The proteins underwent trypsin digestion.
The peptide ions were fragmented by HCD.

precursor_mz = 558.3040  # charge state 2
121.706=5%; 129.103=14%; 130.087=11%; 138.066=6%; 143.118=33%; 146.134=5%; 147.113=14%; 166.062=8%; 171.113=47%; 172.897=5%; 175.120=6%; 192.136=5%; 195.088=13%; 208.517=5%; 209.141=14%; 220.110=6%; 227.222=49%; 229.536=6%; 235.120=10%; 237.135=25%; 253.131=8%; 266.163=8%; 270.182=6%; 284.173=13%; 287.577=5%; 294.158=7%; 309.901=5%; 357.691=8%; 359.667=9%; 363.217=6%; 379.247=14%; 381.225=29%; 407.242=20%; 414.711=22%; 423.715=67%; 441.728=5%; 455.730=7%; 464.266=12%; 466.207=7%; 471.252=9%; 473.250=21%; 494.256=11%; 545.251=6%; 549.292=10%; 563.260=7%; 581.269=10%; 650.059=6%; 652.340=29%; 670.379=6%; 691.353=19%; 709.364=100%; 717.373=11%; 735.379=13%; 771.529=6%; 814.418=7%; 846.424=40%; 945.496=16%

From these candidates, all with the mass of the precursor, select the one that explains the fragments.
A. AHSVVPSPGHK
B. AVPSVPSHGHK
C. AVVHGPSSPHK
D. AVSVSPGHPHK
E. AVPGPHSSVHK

Answer: C
b and y ions with a match: 2 for A, 5 for B, 14 for C, 7 for D and 5 for E.

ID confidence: confident, 99%
Assigned peaks: y1-H2O (129.10) | y1-NH3 (130.09) | a2 (143.12) | y1 (147.11) | b2 (171.11) | internal HG (195.09) | internal VH-CO (209.14) | internal PH (235.12) | internal VH (237.14) | y2-H2O (266.16) | b3 (270.18) | y2 (284.17) | internal VHG (294.16) | y3-H2O (363.22) | a4 (379.25) | y3 (381.23) | b4 (407.24) | y8-H2O(2+) (414.71) | y8(2+) (423.72) | b5 (464.27) | y9(2+) (473.25) | y6 (652.34) | y7-H2O (691.35) | y7 (709.36) | b8-H2O (717.37) | b8 (735.38) | b9-H2O (814.42) | y8 (846.42) | y9 (945.50)